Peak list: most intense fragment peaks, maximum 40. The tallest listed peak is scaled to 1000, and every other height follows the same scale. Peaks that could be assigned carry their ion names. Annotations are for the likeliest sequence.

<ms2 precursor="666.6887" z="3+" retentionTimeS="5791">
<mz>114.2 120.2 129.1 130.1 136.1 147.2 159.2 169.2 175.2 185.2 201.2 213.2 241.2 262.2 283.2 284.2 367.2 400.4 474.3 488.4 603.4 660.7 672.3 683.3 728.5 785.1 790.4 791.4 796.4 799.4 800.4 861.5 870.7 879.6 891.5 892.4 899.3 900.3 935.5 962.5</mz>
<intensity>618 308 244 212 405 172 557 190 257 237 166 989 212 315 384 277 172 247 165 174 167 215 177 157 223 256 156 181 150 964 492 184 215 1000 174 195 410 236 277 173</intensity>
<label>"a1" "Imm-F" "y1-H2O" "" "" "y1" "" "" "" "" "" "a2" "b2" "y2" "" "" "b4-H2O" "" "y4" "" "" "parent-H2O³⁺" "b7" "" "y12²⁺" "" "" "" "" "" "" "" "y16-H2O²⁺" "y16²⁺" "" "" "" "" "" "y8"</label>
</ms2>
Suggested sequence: (+42.01)-VVSGGTENHLFLLDLVDK (prob. 40%)

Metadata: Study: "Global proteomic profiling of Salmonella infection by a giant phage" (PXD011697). The sample was obtained from Salmonella phage SPN3US. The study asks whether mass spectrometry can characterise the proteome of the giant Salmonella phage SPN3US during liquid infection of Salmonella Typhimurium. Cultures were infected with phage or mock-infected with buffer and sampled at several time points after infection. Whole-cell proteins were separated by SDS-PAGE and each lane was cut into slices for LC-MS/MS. Sample conditions: material: cells; medium: M9CA medium with glucose. For digestion, trypsin was used. Instrument: Orbitrap Fusion Lumos. Low-resolution MS/MS; allow 0.5 m/z on fragment masses.